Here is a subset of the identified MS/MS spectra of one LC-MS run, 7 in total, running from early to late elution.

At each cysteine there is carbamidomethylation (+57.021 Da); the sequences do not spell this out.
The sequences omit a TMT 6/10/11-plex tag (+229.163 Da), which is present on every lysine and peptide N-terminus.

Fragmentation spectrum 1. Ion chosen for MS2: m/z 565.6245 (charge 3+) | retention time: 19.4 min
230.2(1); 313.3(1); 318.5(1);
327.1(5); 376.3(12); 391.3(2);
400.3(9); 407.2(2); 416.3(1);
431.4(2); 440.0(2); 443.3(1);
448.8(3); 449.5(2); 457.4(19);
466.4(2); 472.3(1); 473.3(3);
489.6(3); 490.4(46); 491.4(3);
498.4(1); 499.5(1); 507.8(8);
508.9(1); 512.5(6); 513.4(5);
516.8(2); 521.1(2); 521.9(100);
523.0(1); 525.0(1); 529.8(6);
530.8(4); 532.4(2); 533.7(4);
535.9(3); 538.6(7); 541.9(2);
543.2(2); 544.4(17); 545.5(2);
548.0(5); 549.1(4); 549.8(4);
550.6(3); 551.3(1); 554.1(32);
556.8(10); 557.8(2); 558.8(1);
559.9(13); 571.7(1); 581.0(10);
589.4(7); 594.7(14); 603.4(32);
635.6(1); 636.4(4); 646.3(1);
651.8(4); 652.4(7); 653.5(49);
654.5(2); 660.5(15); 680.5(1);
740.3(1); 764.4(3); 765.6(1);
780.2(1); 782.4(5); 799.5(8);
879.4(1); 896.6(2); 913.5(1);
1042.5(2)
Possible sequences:
1) HVDAM[+15.9949]NEYNK | 99%
Precursor mass error: +1.0 ppm
Taxon: Homo sapiens
What each peak is: 376.3 is y1, 400.3 is b5++, 457.4 is b6++, 473.3 is y2-NH3, 490.4 is y2, 491.4 is y2 M+1, 521.9 is b7++, 559.9 is prec-H2O+++, 594.7 is b8-H2O++ or b8-NH3++, 603.4 is b8++, 636.4 is y3-NH3, 652.4 is b4, 653.5 is y3, 654.5 is y3 M+1, 660.5 is b9++, 764.4 is y4-H2O, 765.6 is y4-H2O M+1, 782.4 is y4, 799.5 is b5, 896.6 is y5, 1042.5 is b7

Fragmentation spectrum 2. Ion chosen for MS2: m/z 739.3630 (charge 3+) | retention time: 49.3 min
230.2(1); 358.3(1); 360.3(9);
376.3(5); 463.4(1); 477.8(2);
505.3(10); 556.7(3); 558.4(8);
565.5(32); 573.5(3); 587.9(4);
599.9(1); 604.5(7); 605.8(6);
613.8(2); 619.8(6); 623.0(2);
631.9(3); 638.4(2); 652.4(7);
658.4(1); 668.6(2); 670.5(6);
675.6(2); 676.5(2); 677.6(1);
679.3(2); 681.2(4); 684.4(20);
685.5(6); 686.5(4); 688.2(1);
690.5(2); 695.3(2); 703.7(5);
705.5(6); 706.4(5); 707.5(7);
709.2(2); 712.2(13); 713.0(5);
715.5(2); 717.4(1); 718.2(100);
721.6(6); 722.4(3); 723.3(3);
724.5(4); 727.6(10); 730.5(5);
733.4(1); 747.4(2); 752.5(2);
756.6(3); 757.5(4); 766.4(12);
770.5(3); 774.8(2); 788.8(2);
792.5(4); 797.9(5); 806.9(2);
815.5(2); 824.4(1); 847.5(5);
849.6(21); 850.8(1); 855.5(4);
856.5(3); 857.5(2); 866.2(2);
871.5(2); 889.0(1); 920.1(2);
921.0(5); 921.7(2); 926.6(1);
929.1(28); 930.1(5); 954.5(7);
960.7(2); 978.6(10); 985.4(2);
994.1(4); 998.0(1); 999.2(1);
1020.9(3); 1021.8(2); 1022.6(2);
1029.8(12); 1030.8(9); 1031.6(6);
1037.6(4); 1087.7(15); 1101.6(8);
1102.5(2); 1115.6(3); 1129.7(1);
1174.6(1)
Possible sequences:
1) SYSCQVM[+15.9949]HEGSTVEK | 99%
Precursor mass error: +0.8 ppm
Taxon: Homo sapiens
What each peak is: 376.3 is y1, 505.3 is y2, 558.4 is y8++, 604.5 is y3, 619.8 is b8++, 631.9 is y9++, 684.4 is b9++, 705.5 is y4, 792.5 is y5, 806.9 is b12++, 849.6 is y6, 850.8 is y6 M+1, 855.5 is b5, 921.0 is b14++, 954.5 is b6, 978.6 is y7, 1101.6 is b7, 1102.5 is b7 M+1, 1115.6 is y8

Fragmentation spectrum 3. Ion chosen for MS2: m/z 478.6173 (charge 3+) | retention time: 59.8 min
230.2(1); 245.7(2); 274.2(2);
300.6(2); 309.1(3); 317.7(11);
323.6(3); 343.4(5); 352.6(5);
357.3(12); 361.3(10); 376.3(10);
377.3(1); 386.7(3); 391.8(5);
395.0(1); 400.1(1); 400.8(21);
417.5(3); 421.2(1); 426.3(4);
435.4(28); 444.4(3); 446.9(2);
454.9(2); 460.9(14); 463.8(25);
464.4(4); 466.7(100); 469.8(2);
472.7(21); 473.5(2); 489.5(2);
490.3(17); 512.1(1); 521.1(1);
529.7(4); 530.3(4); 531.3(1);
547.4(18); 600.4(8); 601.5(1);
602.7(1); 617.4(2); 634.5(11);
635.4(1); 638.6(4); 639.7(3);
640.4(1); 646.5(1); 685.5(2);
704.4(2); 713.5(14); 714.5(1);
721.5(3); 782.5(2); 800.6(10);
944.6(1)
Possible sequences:
1) LEQLSSGNK | 99%
Precursor mass error: +0.6 ppm
Taxon: Homo sapiens
What each peak is: 274.2 is y3++, 317.7 is y4++, 343.4 is b1, 357.3 is b4++, 361.3 is y5++, 376.3 is y1, 377.3 is y1 M+1, 391.8 is b5-H2O++, 400.8 is b5++, 435.4 is b6-H2O++, 463.8 is b7-H2O++, 490.3 is y2, 547.4 is y3, 600.4 is b3, 601.5 is b3 M+1, 617.4 is y4-NH3, 634.5 is y4, 635.4 is y4 M+1, 713.5 is b4, 714.5 is b4 M+1, 721.5 is y5, 782.5 is b5-H2O, 800.6 is b5

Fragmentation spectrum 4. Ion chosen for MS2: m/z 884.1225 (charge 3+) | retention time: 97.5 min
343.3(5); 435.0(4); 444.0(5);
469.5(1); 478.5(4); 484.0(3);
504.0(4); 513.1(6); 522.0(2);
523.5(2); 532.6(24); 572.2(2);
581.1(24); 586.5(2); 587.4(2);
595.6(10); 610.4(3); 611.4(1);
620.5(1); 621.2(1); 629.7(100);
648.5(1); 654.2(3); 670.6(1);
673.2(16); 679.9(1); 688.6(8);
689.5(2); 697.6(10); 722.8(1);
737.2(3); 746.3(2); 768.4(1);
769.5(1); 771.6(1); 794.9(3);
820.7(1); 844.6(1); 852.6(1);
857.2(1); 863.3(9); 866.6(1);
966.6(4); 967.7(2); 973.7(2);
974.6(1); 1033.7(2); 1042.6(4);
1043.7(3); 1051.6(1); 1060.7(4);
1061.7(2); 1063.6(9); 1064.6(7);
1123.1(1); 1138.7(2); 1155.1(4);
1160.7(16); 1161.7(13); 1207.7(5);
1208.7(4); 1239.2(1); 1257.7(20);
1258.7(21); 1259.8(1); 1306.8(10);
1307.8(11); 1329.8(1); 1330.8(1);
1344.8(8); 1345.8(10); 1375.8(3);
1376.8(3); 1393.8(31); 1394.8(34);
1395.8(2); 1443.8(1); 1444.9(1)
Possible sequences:
1) IPM[+15.9949]TPTSSFVSPPPPTASPHSNR | 99%
Precursor mass error: +1.2 ppm
Taxon: Homo sapiens
What each peak is: 343.3 is b1, 484.0 is y9++, 532.6 is y10++, 581.1 is y11++, 610.4 is y5, 611.4 is y5 M+1, 629.7 is y12++, 673.2 is y13++, 697.6 is b11++, 966.6 is y9, 967.7 is y9 M+1, 973.7 is b7, 974.6 is b7 M+1, 1042.6 is b8-H2O, 1043.7 is b8-H2O M+1, 1060.7 is b8, 1061.7 is b8 M+1, 1063.6 is y10, 1064.6 is y10 M+1, 1160.7 is y11, 1161.7 is y11 M+1, 1207.7 is b9, 1208.7 is b9 M+1, 1257.7 is y12, 1306.8 is b10, 1344.8 is y13, 1375.8 is b11-H2O, 1376.8 is b11-H2O M+1, 1393.8 is b11, 1394.8 is b11 M+1, 1443.8 is y14, 1444.9 is y14 M+1

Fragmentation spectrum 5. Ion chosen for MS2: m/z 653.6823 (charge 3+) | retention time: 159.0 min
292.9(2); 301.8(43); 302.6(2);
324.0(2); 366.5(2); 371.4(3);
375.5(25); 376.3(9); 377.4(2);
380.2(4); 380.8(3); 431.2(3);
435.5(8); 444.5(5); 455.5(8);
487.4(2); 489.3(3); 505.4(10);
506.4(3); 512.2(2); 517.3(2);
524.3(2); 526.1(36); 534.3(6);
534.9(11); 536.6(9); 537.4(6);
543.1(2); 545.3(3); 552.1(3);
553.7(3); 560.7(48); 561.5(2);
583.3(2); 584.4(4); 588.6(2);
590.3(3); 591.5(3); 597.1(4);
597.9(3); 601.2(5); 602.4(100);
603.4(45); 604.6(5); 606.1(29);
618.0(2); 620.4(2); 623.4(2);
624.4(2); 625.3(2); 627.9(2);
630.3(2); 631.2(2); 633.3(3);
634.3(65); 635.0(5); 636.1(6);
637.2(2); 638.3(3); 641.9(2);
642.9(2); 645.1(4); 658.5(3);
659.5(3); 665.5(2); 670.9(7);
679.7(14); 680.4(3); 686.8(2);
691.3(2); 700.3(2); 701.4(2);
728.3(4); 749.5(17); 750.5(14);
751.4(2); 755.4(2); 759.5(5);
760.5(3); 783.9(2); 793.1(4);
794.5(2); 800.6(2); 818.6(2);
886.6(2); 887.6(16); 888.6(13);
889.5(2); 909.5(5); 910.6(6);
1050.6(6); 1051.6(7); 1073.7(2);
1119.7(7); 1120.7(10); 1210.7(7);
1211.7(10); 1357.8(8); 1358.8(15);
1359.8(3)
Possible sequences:
1) SLDLTQYCFPEK | 99%
Precursor mass error: +1.3 ppm
Taxon: Homo sapiens
What each peak is: 301.8 is y3++, 375.5 is y4++, 376.3 is y1, 377.4 is y1 M+1, 435.5 is b6-H2O++, 455.5 is y5++, 505.4 is y2, 506.4 is y2 M+1, 526.1 is b7++, 536.6 is y6++, 545.3 is b3, 584.4 is y3-H2O, 602.4 is y3, 603.4 is y3 M+1, 606.1 is b8++, 658.5 is b4, 679.7 is b9++, 749.5 is y4, 759.5 is b5, 760.5 is b5 M+1, 887.6 is b6, 909.5 is y5, 1050.6 is b7, 1210.7 is b8, 1357.8 is b9

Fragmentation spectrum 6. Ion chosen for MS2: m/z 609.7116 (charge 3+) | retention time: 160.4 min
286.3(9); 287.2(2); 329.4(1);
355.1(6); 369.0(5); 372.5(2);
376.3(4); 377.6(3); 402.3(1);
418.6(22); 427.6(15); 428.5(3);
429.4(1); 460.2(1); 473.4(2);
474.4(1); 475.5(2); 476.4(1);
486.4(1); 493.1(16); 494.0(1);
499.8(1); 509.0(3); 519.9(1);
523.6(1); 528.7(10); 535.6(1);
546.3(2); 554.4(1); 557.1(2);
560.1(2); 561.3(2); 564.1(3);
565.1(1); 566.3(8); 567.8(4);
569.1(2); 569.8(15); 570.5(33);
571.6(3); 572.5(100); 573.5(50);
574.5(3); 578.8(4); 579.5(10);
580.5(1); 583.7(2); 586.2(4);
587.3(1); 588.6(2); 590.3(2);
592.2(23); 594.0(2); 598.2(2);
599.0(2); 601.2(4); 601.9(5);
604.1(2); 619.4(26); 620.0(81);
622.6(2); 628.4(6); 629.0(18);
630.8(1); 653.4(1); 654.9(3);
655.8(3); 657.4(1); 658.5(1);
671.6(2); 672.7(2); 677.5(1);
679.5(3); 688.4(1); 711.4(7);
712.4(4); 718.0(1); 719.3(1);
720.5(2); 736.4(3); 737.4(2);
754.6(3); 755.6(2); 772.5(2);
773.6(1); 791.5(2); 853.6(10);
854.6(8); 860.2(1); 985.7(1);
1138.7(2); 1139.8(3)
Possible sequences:
1) VVPQTVMATVPVK | 99%
Precursor mass error: +1.3 ppm
Taxon: Homo sapiens
What each peak is: 376.3 is y1, 418.6 is b6-H2O++, 427.6 is b6++, 475.5 is y2, 493.1 is b7++, 528.7 is b8++ or y8-H2O++, 569.8 is b9-H2O++, 572.5 is y3, 573.5 is y3 M+1, 619.4 is b10-H2O++, 628.4 is b10++, 853.6 is b6

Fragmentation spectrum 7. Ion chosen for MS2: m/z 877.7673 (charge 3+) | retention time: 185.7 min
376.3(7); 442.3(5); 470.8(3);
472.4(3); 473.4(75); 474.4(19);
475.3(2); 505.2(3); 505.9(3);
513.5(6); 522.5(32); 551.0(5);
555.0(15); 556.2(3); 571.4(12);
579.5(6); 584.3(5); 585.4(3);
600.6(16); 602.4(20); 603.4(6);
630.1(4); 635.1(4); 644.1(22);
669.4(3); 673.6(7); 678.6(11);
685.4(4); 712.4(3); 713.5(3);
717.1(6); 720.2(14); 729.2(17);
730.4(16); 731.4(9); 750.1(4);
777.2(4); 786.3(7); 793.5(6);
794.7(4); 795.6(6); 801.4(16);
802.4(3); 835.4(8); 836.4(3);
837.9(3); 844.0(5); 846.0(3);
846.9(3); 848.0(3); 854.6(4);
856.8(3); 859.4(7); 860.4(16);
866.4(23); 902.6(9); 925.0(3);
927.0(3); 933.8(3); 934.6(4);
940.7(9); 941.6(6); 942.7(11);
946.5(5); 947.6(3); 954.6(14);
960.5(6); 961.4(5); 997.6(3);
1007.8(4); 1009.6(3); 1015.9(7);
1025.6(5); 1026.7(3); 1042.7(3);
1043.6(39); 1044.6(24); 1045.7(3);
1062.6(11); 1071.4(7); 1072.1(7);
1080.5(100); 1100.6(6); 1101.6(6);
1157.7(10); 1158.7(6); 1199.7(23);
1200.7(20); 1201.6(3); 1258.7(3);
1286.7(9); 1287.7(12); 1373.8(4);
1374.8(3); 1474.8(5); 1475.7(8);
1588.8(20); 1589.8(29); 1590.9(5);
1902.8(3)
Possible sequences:
1) IMGFDFCVSSTNPSEQEPK | 99%
Precursor mass error: +1.5 ppm
Taxon: Homo sapiens
What each peak is: 376.3 is y1, 473.4 is y2, 522.5 is y7++, 579.5 is y8++, 600.6 is b8++, 602.4 is y3, 603.4 is y3 M+1, 630.1 is y9++, 644.1 is b9++, 673.6 is y10++, 678.6 is b10-H2O++ or b4, 712.4 is y4-H2O, 717.1 is y11++, 729.2 is b11-H2O++, 793.5 is b5, 940.7 is b6, 941.6 is b6 M+1, 942.7 is b15-H2O++, 946.5 is y6, 947.6 is y6 M+1, 1025.6 is y7-H2O, 1026.7 is y7-H2O M+1, 1043.6 is y7, 1044.6 is y7 M+1, 1100.6 is b7, 1157.7 is y8, 1158.7 is y8 M+1, 1199.7 is b8, 1200.7 is b8 M+1, 1258.7 is y9, 1286.7 is b9, 1373.8 is b10, 1374.8 is b10 M+1, 1474.8 is b11, 1588.8 is b12

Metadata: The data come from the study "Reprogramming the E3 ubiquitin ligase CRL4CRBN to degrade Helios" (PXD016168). Taxonomy: Homo sapiens. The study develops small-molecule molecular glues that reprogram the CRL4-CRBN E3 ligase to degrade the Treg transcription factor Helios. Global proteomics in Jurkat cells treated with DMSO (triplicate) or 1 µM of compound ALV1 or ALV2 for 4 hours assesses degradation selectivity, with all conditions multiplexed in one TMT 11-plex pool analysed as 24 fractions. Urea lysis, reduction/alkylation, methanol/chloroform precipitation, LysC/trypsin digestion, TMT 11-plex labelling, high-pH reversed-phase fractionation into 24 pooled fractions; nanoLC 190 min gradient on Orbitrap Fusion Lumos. For digestion, trypsin was used. Spectra were acquired by CID fragmentation; the instrument was Orbitrap Fusion Lumos. Fragment m/z values are accurate only to about 0.5.